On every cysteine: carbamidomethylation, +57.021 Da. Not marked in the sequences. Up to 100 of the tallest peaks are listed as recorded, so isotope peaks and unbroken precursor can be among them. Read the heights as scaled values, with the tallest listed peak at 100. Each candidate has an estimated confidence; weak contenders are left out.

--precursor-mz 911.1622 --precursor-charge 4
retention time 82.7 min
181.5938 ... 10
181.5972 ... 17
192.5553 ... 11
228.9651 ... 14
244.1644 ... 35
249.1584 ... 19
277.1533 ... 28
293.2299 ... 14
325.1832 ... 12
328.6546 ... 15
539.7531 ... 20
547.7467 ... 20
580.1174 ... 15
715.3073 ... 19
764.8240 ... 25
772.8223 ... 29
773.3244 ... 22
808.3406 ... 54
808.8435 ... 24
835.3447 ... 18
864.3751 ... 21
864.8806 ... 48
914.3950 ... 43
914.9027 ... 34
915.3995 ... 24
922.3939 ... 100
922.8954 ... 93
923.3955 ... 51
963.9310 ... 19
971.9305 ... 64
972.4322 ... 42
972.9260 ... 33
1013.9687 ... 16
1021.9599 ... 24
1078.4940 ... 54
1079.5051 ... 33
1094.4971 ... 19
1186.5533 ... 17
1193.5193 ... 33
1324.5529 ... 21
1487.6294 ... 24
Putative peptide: GDHVTHPDFM[Oxidation]LYDALDVVLYMDPMCLDAFPK
ID confidence: 0.75
Neutral mass: 3640.620 Da
Peak annotations:
m/z 244.1644: y(2)
m/z 249.1584: LY-CO internal
m/z 277.1533: LY internal
m/z 539.7531: y(9)++
m/z 715.3073: b(12)++
m/z 772.8223: b(13)++
m/z 773.3244: b(13)++ M+1
m/z 808.3406: b(14)++
m/z 808.8435: b(14)++ M+1
m/z 864.8806: b(15)++
m/z 922.3939: b(16)++
m/z 922.8954: b(16)++ M+1
m/z 923.3955: b(16)++ M+2
m/z 971.9305: b(17)++
m/z 972.4322: b(17)++ M+1
m/z 972.9260: b(17)++ M+2
m/z 1013.9687: y(17)++
m/z 1078.4940: y(9)
m/z 1079.5051: y(9) M+1
m/z 1193.5193: y(10)
m/z 1324.5529: y(11)
m/z 1487.6294: y(12)

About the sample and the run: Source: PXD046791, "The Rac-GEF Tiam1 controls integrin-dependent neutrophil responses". The sample analysed here came from Mus musculus. Proteins were proteolysed with trypsin. Recorded with HCD fragmentation (instrument: Orbitrap Fusion Lumos).